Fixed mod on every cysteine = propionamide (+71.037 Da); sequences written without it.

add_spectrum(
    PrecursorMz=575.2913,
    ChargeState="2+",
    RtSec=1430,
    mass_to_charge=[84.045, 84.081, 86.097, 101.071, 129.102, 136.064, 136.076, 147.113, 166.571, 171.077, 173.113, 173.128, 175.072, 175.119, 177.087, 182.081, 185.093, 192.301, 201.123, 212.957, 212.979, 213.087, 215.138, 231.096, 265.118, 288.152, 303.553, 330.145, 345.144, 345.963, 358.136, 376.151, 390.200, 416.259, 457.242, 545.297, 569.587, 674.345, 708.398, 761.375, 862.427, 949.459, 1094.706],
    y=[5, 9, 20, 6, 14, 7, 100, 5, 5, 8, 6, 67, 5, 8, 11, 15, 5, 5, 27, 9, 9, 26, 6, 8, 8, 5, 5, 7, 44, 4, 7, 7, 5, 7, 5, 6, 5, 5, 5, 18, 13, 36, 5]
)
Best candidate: SLSTSEELQR
Estimated probability: 0.99
PTMs: none
Molecular formula: C46H80N14O20
Calculated monoisotopic mass: 1148.5673 Da
Share of listed intensity explained: 38%
Bond coverage: 7 of 9
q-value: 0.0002
Neutral mass: 1148.568 Da
Residues whose order the peaks leave open: S1-L2, L8-Q9
Fragment assignments: imm(E-H2O) 84.045; imm(L/I) 86.097; imm(Q) 101.071; a2+ 173.128; y1+ 175.119; b2+ 201.123; b3+ 288.152; y3+ 416.259; y4+ 545.297; y5+ 674.345; y6+ 761.375; y7+ 862.427; y8+ 949.459

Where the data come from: The origin of the sample is Bos taurus. The sample: strain: German Holstein; material: kidney cortex and medulla; medium: total mixed ration, 15% crude protein. Proteins were digested with trypsin. The measurements were made on Q Exactive HF.